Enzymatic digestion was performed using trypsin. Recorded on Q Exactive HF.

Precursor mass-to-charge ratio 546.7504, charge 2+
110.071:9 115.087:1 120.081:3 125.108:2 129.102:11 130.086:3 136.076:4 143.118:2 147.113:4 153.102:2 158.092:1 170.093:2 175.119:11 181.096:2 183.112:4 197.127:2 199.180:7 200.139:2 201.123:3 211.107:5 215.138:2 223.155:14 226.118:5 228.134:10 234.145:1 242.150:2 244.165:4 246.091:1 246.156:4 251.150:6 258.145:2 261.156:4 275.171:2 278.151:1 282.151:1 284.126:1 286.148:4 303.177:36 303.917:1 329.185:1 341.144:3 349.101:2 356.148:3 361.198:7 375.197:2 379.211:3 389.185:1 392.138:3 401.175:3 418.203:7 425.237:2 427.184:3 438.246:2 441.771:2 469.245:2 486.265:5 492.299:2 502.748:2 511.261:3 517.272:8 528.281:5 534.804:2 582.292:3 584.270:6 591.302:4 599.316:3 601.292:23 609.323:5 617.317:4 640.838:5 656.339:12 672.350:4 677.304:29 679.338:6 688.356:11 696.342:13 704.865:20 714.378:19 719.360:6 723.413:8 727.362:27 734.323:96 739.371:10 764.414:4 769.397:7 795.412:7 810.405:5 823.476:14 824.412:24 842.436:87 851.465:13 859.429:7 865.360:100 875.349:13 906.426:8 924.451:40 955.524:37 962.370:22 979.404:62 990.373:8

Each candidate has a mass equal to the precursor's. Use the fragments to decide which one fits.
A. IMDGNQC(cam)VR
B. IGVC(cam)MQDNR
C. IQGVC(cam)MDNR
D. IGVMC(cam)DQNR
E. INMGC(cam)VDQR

Answer: E
Matched b and y ions by option: 2 for A, 2 for B, 3 for C, 2 for D and 9 for E.

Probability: 99%
Ions assigned: 175.119 [y(1)], 303.177 [y(2)], 418.203 [y(3)], 517.272 [y(4)], 677.304 [y(5)], 734.323 [y(6)], 865.360 [y(7)], 979.404 [y(8)], 228.134 [b(2)], 158.092 [y(1)-NH3], 286.148 [y(2)-NH3], 401.175 [y(3)-NH3], 211.107 [b(2)-NH3], 200.139 [a(2)], 349.101 [int. MGC(cam)]
Probable co-eluting peptide: HIQLPEEAR (2+), giving 246.156 [y(2)], 251.150 [b(2)], 375.197 [y(3)], 379.211 [b(3)], 601.292 [y(5)], 714.378 [y(6)], 842.436 [y(7)], 955.524 [y(8)]